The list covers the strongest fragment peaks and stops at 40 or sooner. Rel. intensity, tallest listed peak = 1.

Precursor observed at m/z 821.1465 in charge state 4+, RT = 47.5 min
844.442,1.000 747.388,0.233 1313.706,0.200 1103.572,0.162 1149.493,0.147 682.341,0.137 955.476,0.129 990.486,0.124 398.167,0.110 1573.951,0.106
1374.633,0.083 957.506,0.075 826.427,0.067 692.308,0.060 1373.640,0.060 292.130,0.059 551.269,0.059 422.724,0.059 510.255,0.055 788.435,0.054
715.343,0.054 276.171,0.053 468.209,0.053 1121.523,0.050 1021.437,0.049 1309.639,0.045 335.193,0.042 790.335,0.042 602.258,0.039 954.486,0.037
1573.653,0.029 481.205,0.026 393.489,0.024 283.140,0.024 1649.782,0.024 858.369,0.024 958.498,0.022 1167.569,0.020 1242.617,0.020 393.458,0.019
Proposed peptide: FKPPTGDTLPM(+15.99)KGFDPGQDTYQPPVTDTSK
Match confidence: about even
Neutral mass: 3280.557 Da
Labelled peaks: 276.171 is b2, 283.140 is int(PGQ), 292.130 is int(YQ), 335.193 is y3, 398.167 is int(DPGQ), 422.724 is y8²⁺, 468.209 is int(PPTGD), 510.255 is int(PPVTD), 551.269 is y5, 692.308 is int(PM(+15.99)KGFD), 747.388 is y7, 826.427 is y8-H2O, 844.442 is y8, 954.486 is y9-H2O, 955.476 is y9-NH3, 957.506 is b9

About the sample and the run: The sample comes from Schistosoma mansoni. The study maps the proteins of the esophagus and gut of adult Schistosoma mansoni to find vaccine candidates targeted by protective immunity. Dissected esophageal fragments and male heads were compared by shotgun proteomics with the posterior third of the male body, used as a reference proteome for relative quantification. Conditions of this sample: material: esophageal fragment; time: adult, 45 days after mouse infection. Proteolytic enzyme: trypsin.